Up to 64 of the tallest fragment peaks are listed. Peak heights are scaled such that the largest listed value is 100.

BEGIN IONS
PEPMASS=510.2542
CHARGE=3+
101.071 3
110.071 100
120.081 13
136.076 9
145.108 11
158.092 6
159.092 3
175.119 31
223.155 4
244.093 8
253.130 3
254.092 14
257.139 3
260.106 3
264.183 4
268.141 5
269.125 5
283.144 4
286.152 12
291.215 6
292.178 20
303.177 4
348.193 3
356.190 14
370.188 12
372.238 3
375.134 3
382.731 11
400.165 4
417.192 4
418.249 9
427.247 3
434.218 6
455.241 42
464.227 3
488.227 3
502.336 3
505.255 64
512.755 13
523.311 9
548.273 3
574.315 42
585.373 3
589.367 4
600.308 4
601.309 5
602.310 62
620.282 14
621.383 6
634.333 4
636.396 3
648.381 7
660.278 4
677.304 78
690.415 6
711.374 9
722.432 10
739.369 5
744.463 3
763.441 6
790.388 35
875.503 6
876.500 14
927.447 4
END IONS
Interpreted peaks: 175.119 y1 +R, 303.177 y2 +Q, 434.218 y3 +M, 505.255 y4 +A, 253.130 y4++, 620.282 y5 +D, 677.304 y6 +G, 790.388 y7 +L, 927.447 y8 +H, 464.227 y8++, 292.178 b1 +[iTRAQ4plex]-F, 455.241 b2 +Y, 602.310 b3 +F, 739.369 b4 +H, 370.188 b4++, 512.755 b7++ +LGD, 548.273 b8++ +A, 158.092 y1-NH3, 286.152 y2-NH3, 417.192 y3-NH3, 488.227 y4-NH3, 660.278 y6-NH3, 264.183 a1, 427.247 a2, 574.315 a3, 711.374 a4, 244.093 int(GDA), 260.106 int(MQ), 375.134 int(GDAM), 101.071 immonium Q, 110.071 immonium H, 120.081 immonium F, 136.076 immonium Y, 145.108 whole tag
Putative peptide: [iTRAQ4plex]-FYFHLGDAMQR (prob. 99%)
Modified residues: an iTRAQ 4-plex tag on the N-terminus
Calculated mass: 1527.7415 Da
Error: -0.4 ppm
Cleavages seen: 10 of 10
From protein: Aspartyl/asparaginyl beta-hydroxylase (Asph, Q8BSY0)
Organism: Mus musculus
Observed mass: 1527.741 Da

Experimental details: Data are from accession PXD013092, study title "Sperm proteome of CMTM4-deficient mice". Biological source: Mus musculus. Recorded for this sample: material: sperm; itraq mix: Cmtm4 knockout and wild type. Enzyme used for proteolysis: trypsin. The measurements were made on Q Exactive.